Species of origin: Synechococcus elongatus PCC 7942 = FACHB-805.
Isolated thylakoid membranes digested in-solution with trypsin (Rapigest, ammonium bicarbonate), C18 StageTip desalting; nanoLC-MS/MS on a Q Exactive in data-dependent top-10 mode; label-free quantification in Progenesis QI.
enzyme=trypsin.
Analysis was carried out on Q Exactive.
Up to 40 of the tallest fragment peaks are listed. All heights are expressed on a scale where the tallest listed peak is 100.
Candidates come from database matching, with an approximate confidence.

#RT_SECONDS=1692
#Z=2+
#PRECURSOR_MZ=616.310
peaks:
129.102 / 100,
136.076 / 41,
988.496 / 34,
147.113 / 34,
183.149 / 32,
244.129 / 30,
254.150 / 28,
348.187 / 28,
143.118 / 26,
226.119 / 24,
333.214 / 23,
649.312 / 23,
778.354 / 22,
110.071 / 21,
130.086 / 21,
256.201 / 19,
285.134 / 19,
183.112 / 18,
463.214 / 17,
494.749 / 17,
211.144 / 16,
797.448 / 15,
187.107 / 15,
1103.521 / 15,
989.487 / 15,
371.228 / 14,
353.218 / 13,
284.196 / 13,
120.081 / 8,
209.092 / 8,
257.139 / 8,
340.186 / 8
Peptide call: KDPLESVDSGGK
Chance of being right: 0.99
PTMs: none
Explained intensity: 54%
Bonds covered: 7 of 11
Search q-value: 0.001
Protein match: Mg-protoporphyrin IX chelatase (Synpcc7942_0583, Q31QQ4)
Stretches of unproven order: P3-L4, S6-V7, S9-G11
Marked peaks:
m/z 147.113: y1
m/z 348.187: y4
m/z 463.214: y5
m/z 649.312: y7
m/z 778.354: y8
m/z 988.496: y10
m/z 494.749: y10²⁺
m/z 1103.521: y11
m/z 244.129: b2
m/z 129.102: y1-H2O
m/z 130.086: y1-NH3
m/z 187.107: y2-NH3
m/z 226.119: b2-H2O
m/z 340.186: int(PLE)